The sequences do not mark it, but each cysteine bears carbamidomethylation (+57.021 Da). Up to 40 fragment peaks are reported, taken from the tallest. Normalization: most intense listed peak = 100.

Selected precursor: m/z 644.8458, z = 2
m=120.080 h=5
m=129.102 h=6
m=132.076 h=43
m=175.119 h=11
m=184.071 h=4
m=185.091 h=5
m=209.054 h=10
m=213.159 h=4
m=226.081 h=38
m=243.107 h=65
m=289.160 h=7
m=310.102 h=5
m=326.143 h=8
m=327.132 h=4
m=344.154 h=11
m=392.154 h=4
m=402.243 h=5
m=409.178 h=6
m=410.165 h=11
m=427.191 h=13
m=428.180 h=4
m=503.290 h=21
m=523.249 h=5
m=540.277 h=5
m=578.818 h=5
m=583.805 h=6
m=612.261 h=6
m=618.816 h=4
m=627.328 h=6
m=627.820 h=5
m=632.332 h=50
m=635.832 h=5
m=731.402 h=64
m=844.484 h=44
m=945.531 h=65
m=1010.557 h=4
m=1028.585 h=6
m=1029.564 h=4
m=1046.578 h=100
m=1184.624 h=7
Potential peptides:
1) NQTTLVETLNR (prob. 99%)
Mods: none; Precursor error: -1.0 ppm; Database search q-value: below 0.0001; Species: Caenorhabditis elegans
Fragment ions:
m=120.080 h=5 none
m=129.102 h=6 none
m=132.076 h=43 none
m=175.119 h=11 y1
m=184.071 h=4 none
m=185.091 h=5 none
m=209.054 h=10 none
m=213.159 h=4 int. LV
m=226.081 h=38 b2-NH3
m=243.107 h=65 b2
m=289.160 h=7 y2
m=310.102 h=5 none
m=326.143 h=8 b3-H2O
m=327.132 h=4 b3-NH3
m=344.154 h=11 b3
m=392.154 h=4 none
m=402.243 h=5 y3
m=409.178 h=6 none
m=410.165 h=11 none
m=427.191 h=13 b4-H2O
m=428.180 h=4 none
m=503.290 h=21 y4
m=523.249 h=5 none
m=540.277 h=5 b5-H2O
m=578.818 h=5 y10-H2O++
m=583.805 h=6 none
m=612.261 h=6 none
m=618.816 h=4 none
m=627.328 h=6 none
m=627.820 h=5 none
m=632.332 h=50 y5
m=635.832 h=5 parent-H2O++
m=731.402 h=64 y6
m=844.484 h=44 y7
m=945.531 h=65 y8
m=1010.557 h=4 none
m=1028.585 h=6 none
m=1029.564 h=4 none
m=1046.578 h=100 y9
m=1184.624 h=7 none

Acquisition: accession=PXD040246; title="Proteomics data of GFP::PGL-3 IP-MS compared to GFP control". The sample analysed here came from Caenorhabditis elegans. Sample details: material: embryos; treatment: heat stress (26 °C); extract: GFP-Trap immunoprecipitation. Proteins were subjected to digestion with trypsin. Instrument used: Orbitrap Exploris 480. Fragmentation used: HCD.